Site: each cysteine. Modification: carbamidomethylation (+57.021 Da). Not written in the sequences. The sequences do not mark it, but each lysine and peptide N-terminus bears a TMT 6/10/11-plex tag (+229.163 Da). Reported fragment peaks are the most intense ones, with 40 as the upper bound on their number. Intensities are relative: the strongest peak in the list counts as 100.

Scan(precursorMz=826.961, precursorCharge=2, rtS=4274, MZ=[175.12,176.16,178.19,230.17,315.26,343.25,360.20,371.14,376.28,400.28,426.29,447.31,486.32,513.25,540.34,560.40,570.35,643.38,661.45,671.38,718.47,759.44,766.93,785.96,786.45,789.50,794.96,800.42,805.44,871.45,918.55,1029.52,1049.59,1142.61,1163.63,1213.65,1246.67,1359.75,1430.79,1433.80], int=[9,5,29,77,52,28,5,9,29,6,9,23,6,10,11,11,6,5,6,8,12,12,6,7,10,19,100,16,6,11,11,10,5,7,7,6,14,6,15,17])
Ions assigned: tag ion 230.17, a1 315.26, b1 343.25, y1 376.28, b2-CH4SO 426.29, y2 447.31, b3-CH4SO 540.34, y3 560.40, y4 661.45, b4-CH4SO 671.38, y5 718.47, y6 789.50, parent-CH4SO++ 794.96, b5-CH4SO 800.42, b6-CH4SO 871.45, y7 918.55, b8-CH4SO 1029.52, y8 1049.59, b9-CH4SO 1142.61, y9 1163.63, b10-CH4SO 1213.65, y10-CH4SO 1246.67
Putative IDs:
- IM[Oxidation]NMEAGTLAK (confidence 98%)
Cleavages seen: 10 of 10
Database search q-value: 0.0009

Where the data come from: The sample is from Homo sapiens. The sample was digested using trypsin. The spectra come from Q Exactive, and fragmentation was by HCD.